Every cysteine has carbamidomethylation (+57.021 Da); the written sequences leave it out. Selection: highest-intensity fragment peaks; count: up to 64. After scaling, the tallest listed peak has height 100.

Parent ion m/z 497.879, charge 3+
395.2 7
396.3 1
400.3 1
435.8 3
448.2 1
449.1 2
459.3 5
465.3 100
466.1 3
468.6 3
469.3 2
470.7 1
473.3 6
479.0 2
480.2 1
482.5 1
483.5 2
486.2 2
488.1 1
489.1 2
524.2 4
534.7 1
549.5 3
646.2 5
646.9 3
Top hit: SLREES[Phospho]WEYGR 0.85
Modifications: phosphorylation on S6; Matched intensity: 74%; Taxon: Mus musculus; Order not fixed by the main ion series: S1-L2, R3-W7, Y9-R11
Interpreted peaks: y(3) = 395.2, y(3) 13C = 396.3, b(7)-H3PO4++ = 435.8, prec-H3PO4+++ = 465.3, y(4) = 524.2, y(9)++ = 646.2

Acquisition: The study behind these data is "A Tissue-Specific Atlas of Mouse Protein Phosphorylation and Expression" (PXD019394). This sample is of Mus musculus origin. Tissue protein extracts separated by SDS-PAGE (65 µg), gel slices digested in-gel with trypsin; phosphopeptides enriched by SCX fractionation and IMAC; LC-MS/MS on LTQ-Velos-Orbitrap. Sample conditions: run type: fraction series; material: testis; extract: phosphopeptides, SCX-IMAC enrichment; fraction: 10. The peptides result from digestion with trypsin. Note that fragmentation was by CID. Low-resolution MS/MS; allow 0.5 m/z on fragment masses.